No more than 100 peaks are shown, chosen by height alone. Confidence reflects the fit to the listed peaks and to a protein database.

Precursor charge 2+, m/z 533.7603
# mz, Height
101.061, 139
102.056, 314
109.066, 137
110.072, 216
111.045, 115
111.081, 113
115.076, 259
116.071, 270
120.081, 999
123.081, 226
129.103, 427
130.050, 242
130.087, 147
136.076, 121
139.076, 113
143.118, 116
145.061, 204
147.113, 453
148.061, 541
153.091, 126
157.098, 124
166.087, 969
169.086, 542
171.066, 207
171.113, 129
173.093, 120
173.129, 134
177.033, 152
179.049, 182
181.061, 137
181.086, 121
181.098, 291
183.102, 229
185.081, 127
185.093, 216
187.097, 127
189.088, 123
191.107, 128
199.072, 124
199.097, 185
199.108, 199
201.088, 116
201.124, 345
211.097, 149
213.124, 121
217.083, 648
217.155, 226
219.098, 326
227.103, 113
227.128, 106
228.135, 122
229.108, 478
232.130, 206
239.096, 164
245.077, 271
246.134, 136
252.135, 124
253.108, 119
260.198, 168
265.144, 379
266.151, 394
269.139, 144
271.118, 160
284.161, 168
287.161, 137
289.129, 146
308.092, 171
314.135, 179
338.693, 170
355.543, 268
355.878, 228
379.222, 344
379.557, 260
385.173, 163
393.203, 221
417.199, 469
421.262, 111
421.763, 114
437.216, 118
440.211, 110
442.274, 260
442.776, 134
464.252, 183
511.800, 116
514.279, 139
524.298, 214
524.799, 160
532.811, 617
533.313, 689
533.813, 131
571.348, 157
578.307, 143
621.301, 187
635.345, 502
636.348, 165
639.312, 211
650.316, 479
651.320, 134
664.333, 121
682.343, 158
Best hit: SPEAPPAPTAE, fairly confident
PTMs: none
Calculated mass: 1065.4979 Da
Precursor error: +7.7 ppm
Explained intensity: 15%
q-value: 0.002
Organism: Mus musculus
Precursor neutral mass: 1065.506 Da
Fragment matches: 102.056 -> imm E | 130.050 -> y1-H2O | 148.061 -> y1 | 157.098 -> a2 | 185.093 -> b2 | 201.088 -> y2-H2O | 219.098 -> y2 | 314.135 -> b3 | 385.173 -> b4 | 417.199 -> y4 | 650.316 -> b7 | 651.320 -> b7 13C | 664.333 -> y7-H2O | 682.343 -> y7

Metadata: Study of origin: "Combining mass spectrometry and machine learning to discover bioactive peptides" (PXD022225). This one is from Mus musculus. Conditions of this sample: material: brain; strain: C57BL/KS; genotype: Lepr db/+; health: lean control; time: age 15 weeks. The peptides were measured without protease digestion. For these spectra the fragmentation method was HCD.